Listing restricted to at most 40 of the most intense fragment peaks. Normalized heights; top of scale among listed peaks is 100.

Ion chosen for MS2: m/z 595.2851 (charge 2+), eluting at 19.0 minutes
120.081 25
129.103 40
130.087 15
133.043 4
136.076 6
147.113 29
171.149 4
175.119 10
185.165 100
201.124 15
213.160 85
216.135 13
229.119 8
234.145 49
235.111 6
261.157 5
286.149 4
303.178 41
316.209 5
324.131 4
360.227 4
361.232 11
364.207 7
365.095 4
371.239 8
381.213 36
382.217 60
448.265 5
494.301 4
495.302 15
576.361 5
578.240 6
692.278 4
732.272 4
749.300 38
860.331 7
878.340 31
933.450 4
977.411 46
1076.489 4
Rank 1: VIVEGNC[Carbamidomethyl]DQR 99%
Modified residues: carbamidomethylation on C7
Formula: C47H80N16O18S
Calculated monoisotopic mass: 1188.5557 Da
Error: -0.1 ppm
Cleavages seen: 7 of 9
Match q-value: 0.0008
Measured neutral mass: 1188.556 Da
Residues whose order the peaks leave open: V1-I2, C7-D8
Ions assigned:
immonium C(cam): 133.043
y1: 175.119
a2: 185.165
internal VE-CO: 201.124
b2: 213.160
internal VE: 229.119
y2-NH3: 286.149
y2: 303.178
y4: 578.240
y5: 692.278
y6-NH3: 732.272
y6: 749.300
y7-H2O: 860.331
y7: 878.340
y8: 977.411

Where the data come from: Digestion: trypsin. Acquisition: HCD on Q Exactive.